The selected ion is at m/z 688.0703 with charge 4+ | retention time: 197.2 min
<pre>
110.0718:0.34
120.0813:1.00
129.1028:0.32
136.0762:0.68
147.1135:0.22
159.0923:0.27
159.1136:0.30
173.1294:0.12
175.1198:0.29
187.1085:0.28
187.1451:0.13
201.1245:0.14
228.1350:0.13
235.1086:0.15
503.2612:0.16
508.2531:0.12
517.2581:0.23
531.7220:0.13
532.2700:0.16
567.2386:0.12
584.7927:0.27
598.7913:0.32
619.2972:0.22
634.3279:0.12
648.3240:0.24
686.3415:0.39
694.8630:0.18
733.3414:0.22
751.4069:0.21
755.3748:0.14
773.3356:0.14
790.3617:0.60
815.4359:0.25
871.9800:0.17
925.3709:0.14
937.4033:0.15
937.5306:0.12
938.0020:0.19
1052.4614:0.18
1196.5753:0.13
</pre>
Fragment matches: imm F 120.08; imm Y 136.08; imm W 159.09; y1 175.12; internal-SF 235.11; b10-H2O++ 508.25; b10++ 517.26; y4 532.27; b11++ 598.79; y5 619.30; b12++ 648.32; y6 733.34; b14++ 755.37; y7-NH3 773.34; y7 790.36; y9 1052.46; b11 1196.58
Sequence: RADKEGAASFYVVDTSDFGNSGNWR (confidence 90%)
Modified residues: none; Calculated monoisotopic mass: 2748.2528 Da; Precursor mass error: -0.3 ppm; Share of listed intensity explained: 52%; Bonds covered: 10 of 24; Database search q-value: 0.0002; Measured neutral mass: 2748.252 Da

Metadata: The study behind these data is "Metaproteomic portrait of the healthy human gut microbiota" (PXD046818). The sample: organism: human gut metagenome; material: feces; clinical group: healthy. Enzyme used for proteolysis: trypsin. The mass spectrometer used was orbitrap, with HCD as the fragmentation method.